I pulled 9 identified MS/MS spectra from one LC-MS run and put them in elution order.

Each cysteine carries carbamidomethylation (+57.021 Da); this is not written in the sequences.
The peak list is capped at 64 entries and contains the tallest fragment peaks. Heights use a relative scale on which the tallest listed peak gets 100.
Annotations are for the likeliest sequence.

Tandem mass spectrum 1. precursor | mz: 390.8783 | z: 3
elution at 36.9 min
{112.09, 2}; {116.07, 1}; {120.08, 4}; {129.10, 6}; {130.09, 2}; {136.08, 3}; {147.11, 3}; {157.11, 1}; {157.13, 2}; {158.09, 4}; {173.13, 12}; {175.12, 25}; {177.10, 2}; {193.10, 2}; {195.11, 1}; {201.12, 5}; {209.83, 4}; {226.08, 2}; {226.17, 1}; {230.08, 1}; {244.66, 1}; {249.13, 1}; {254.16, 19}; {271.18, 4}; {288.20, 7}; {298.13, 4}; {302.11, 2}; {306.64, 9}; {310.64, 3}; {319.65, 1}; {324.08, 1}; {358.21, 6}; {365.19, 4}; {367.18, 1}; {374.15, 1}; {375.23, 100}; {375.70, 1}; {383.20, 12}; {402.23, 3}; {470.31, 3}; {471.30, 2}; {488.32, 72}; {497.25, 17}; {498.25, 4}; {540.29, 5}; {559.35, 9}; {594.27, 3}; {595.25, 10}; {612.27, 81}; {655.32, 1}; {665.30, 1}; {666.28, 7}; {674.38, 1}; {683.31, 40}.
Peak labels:
m/z 112.09: imm R-17
m/z 157.11: y1-18
m/z 158.09: y1-17
m/z 173.13: int(IS-28)
m/z 175.12: y1
m/z 201.12: int(IS)
m/z 226.17: a2
m/z 230.08: int(ND)
m/z 244.66: y4^2+
m/z 249.13: b4^2+
m/z 254.16: b2
m/z 271.18: y2-17
m/z 288.20: y2
m/z 298.13: b5-17^2+
m/z 306.64: b5^2+
m/z 358.21: y3-17
m/z 365.19: b3-18
m/z 375.23: y3
m/z 383.20: b3
m/z 470.31: y4-18
m/z 488.32: y4
m/z 497.25: b4
m/z 559.35: y5
m/z 594.27: b5-18
m/z 595.25: b5-17
m/z 612.27: b5
m/z 655.32: a6
m/z 665.30: b6-18
m/z 666.28: b6-17
m/z 674.38: y6
m/z 683.31: b6
Ranked matches:
1. RPENDAISIR | very high

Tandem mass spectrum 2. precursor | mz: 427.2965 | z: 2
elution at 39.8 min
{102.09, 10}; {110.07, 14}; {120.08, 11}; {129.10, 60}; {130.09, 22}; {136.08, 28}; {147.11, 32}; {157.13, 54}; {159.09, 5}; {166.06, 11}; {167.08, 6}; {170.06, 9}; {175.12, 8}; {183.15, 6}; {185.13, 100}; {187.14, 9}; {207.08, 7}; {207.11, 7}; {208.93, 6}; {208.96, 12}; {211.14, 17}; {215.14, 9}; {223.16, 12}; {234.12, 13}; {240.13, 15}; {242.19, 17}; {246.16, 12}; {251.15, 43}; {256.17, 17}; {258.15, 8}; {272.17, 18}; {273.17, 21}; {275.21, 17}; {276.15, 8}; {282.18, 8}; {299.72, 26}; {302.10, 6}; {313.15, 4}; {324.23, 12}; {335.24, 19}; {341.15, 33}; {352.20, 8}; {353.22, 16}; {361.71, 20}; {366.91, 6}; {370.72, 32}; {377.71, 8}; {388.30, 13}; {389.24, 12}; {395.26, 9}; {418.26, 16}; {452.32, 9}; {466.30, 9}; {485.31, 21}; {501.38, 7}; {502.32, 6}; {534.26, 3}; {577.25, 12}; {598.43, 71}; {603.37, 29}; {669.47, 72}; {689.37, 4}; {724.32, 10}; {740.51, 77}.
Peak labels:
m/z 129.10: y1-18
m/z 130.09: y1-17
m/z 147.11: y1
m/z 157.13: a2
m/z 183.15: int(PI-28)
m/z 185.13: b2
m/z 211.14: int(PI)
m/z 240.13: int(AAP)
m/z 242.19: int(IK)
m/z 256.17: b3
m/z 275.21: y2
m/z 282.18: int(API)
m/z 299.72: y5^2+
m/z 324.23: int(PII)
m/z 335.24: y6^2+
m/z 353.22: b4
m/z 388.30: y3
m/z 395.26: int(APII)
m/z 452.32: int(PIIK)
m/z 466.30: b5
m/z 501.38: y4
m/z 598.43: y5
m/z 669.47: y6
m/z 740.51: y7
Ranked matches:
1. IAAPIIKK | very high

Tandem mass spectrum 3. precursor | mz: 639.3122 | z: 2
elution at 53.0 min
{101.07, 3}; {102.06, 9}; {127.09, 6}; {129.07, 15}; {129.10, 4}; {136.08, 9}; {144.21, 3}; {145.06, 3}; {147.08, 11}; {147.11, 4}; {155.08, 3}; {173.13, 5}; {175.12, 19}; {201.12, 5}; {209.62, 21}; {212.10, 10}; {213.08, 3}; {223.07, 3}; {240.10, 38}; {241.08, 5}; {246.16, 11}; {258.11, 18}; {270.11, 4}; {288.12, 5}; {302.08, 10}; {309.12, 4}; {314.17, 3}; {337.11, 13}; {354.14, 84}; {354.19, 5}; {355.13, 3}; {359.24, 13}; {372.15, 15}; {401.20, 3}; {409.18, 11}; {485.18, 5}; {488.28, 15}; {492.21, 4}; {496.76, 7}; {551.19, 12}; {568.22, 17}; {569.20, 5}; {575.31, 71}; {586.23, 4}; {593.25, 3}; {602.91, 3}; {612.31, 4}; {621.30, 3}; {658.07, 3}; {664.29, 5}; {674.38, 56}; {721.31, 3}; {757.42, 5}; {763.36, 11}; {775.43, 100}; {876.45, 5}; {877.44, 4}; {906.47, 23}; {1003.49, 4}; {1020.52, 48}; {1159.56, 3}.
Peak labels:
m/z 101.07: imm Q
m/z 102.06: a1
m/z 173.13: int(TV-28)
m/z 175.12: y1
m/z 201.12: int(TV)
m/z 240.10: b2-18
m/z 241.08: b2-17
m/z 246.16: y2
m/z 258.11: b2
m/z 354.14: b3-18
m/z 359.24: y3
m/z 372.15: b3
m/z 485.18: b4-18
m/z 488.28: y4
m/z 575.31: y5
m/z 586.23: b5-18
m/z 674.38: y6
m/z 757.42: y7-18
m/z 775.43: y7
m/z 906.47: y8
m/z 1003.49: y9-17
m/z 1020.52: y9
Ranked matches:
1. EQNMTVSEIAR | very high

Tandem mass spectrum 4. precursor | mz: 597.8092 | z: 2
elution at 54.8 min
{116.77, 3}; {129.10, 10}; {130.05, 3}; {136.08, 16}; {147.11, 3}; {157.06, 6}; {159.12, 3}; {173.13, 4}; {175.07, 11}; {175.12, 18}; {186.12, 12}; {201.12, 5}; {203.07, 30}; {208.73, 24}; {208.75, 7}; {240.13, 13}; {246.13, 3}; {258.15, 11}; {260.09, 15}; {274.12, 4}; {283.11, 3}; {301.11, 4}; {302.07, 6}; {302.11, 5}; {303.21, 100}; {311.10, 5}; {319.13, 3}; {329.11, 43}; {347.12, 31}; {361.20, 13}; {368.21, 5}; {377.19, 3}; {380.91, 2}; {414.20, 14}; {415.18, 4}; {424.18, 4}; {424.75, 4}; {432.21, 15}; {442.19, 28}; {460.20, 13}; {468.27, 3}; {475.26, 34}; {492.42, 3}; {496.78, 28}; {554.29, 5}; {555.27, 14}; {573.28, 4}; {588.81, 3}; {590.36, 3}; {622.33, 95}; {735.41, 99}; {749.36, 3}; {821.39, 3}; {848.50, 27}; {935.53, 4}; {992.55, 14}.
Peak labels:
m/z 173.13: int(SI-28)
m/z 175.07: a2
m/z 175.12: y1
m/z 201.12: int(SI)
m/z 203.07: b2
m/z 240.13: int(GSI-18)
m/z 258.15: int(GSI)
m/z 260.09: b3
m/z 303.21: y2
m/z 319.13: a4
m/z 329.11: b4-18
m/z 347.12: b4
m/z 368.21: y6^2+
m/z 424.75: y7^2+
m/z 432.21: a5
m/z 442.19: b5-18
m/z 460.20: b5
m/z 468.27: y8^2+
m/z 475.26: y4
m/z 496.78: y9^2+
m/z 554.29: y10^2+
m/z 555.27: b6-18
m/z 573.28: b6
m/z 588.81: p-18^2+
m/z 622.33: y5
m/z 735.41: y6
m/z 848.50: y7
m/z 935.53: y8
m/z 992.55: y9
Ranked matches:
1. SDGSILFGDKR | very high

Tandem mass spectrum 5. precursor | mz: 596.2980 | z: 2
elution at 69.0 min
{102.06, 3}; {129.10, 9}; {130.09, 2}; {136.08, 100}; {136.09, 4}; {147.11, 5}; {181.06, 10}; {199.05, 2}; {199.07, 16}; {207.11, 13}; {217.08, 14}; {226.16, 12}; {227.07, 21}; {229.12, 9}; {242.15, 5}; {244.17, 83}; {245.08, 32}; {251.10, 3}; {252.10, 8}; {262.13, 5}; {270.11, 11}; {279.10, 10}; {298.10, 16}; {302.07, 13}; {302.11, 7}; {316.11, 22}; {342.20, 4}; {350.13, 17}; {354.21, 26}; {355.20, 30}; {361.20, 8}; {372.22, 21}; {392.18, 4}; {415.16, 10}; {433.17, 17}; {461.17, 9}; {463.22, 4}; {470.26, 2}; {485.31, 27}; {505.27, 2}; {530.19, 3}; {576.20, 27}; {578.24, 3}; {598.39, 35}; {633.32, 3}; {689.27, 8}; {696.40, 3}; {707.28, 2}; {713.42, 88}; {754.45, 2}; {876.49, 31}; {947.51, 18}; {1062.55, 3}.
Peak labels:
m/z 102.06: a1
m/z 129.10: y1-18
m/z 130.09: y1-17
m/z 136.08: imm Y
m/z 147.11: y1
m/z 217.08: a2
m/z 226.16: y2-18
m/z 227.07: b2-18
m/z 229.12: int(DL)
m/z 242.15: int(IQ)
m/z 244.17: y2
m/z 245.08: b2
m/z 251.10: int(YD-28)
m/z 279.10: int(YD)
m/z 298.10: b3-18
m/z 316.11: b3
m/z 342.20: int(DLI)
m/z 350.13: int(DAY)
m/z 354.21: y3-18
m/z 355.20: y3-17
m/z 372.22: y3
m/z 392.18: int(YDL)
m/z 461.17: b4-18
m/z 463.22: int(AYDL)
m/z 470.26: int(DLIQ)
m/z 485.31: y4
m/z 505.27: int(YDLI)
m/z 576.20: b5-18
m/z 598.39: y5
m/z 689.27: b6-18
m/z 696.40: y6-17
m/z 707.28: b6
m/z 713.42: y6
m/z 876.49: y7
m/z 947.51: y8
m/z 1062.55: y9
Ranked matches:
1. EDAYDLIQPK | very high

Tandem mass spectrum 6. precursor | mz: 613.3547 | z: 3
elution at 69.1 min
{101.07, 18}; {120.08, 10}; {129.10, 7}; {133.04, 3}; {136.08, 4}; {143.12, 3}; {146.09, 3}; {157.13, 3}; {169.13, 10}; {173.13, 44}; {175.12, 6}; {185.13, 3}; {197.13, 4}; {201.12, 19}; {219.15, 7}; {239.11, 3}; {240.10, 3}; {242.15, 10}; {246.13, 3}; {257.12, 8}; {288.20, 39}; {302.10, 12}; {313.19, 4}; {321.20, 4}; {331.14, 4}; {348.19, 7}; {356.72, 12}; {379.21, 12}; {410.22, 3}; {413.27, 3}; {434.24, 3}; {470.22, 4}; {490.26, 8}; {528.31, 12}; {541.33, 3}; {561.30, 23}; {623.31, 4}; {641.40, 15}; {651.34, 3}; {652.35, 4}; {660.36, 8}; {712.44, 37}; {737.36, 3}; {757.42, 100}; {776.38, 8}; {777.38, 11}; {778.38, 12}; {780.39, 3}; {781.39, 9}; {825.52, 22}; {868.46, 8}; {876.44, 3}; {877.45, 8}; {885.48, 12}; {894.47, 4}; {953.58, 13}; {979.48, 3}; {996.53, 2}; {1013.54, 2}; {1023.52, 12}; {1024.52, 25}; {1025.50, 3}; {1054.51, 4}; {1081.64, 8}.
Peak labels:
m/z 101.07: imm Q
m/z 157.13: int(IA-28)
m/z 169.13: int(PV-28)
m/z 175.12: y1
m/z 185.13: int(IA)
m/z 197.13: int(PV)
m/z 242.15: int(LQ)
m/z 257.12: int(QQ)
m/z 288.20: y2
m/z 313.19: int(ALQ)
m/z 321.20: b6^2+
m/z 356.72: b7^2+
m/z 379.21: y7^2+
m/z 434.24: y8-18^2+
m/z 470.22: int(PVASD)
m/z 490.26: y4
m/z 528.31: b5
m/z 541.33: b10^2+
m/z 561.30: y5
m/z 641.40: b6
m/z 660.36: y6
m/z 712.44: b7
m/z 757.42: y7
m/z 825.52: b8
m/z 868.46: y8-17
m/z 885.48: y8
m/z 953.58: b9
m/z 1013.54: y9
m/z 1081.64: b10
Ranked matches:
1. KTAQVIALQQPVASDLR | very high

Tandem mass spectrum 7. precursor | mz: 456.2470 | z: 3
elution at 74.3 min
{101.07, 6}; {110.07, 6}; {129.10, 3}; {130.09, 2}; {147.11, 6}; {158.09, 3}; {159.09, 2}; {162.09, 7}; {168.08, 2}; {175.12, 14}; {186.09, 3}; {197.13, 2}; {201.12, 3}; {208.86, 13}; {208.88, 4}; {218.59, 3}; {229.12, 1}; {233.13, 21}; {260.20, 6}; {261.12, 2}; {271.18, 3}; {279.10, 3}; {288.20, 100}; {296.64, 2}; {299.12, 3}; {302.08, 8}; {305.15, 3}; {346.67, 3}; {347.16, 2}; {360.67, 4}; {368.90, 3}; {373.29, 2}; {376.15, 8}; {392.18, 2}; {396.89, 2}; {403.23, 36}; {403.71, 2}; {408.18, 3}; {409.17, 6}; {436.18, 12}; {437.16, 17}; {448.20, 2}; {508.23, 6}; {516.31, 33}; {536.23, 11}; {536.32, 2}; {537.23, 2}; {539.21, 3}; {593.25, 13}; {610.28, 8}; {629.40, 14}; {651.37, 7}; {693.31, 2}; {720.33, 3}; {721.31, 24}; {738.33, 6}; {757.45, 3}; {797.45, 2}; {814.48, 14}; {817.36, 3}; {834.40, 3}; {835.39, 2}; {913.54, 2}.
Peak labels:
m/z 101.07: a1
m/z 110.07: imm H
m/z 158.09: a2
m/z 168.08: b2-18
m/z 175.12: y1
m/z 186.09: b2
m/z 201.12: int(ID-28)
m/z 218.59: b4-18^2+
m/z 229.12: int(ID)
m/z 271.18: y2-17
m/z 288.20: y2
m/z 296.64: b6-18^2+
m/z 299.12: b3-18
m/z 360.67: b7-18^2+
m/z 403.23: y3
m/z 436.18: b4-18
m/z 437.16: b4-17
m/z 516.31: y4
m/z 536.23: b5-17
m/z 593.25: b6-17
m/z 610.28: b6
m/z 629.40: y5
m/z 720.33: b7-18
m/z 721.31: b7-17
m/z 738.33: b7
m/z 757.45: y6
m/z 797.45: y7-17
m/z 814.48: y7
m/z 834.40: b8-17
m/z 913.54: y8
Ranked matches:
1. QGMHVGQIIDLR | very high

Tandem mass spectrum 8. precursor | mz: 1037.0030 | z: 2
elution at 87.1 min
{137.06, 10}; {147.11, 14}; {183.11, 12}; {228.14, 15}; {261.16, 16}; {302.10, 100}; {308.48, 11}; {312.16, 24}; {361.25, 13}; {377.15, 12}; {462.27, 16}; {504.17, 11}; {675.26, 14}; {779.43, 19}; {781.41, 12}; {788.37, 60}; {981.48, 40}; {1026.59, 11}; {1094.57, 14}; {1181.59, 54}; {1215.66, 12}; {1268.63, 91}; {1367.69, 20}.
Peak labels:
m/z 147.11: y1
m/z 183.11: b2-18
m/z 228.14: int(IN)
m/z 312.16: b3-18
m/z 462.27: y4
m/z 981.48: y8
m/z 1094.57: y9
m/z 1181.59: y10
m/z 1268.63: y11
m/z 1367.69: y12
Ranked matches:
1. ISEFNDVSSINNYQMALK | high

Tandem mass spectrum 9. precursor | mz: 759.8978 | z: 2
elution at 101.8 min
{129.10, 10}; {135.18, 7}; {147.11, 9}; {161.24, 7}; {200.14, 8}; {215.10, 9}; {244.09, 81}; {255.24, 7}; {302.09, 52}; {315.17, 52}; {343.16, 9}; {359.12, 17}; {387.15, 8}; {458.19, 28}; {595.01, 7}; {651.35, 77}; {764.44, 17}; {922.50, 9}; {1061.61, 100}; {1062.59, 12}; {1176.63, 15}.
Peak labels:
m/z 129.10: y1-18
m/z 147.11: y1
m/z 215.10: int(DV)
m/z 244.09: b3
m/z 315.17: a4
m/z 343.16: b4
m/z 387.15: int(GDVD)
m/z 458.19: b5
m/z 651.35: y5
m/z 764.44: y6
m/z 1061.61: y9
m/z 1176.63: y10
Ranked matches:
1. AGDVDPSIIPYLMK | high

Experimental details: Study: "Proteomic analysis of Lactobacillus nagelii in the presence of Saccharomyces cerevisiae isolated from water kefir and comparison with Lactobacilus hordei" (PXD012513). Conditions of this sample: organism: Liquorilactobacillus hordei; strain: TMW 1.1822; material: whole culture cells; treatment: none (single culture); time: 10 hour; medium: water kefir medium. Peptides were generated by digestion with trypsin. MS instrument: Q Exactive HF | fragmentation: HCD.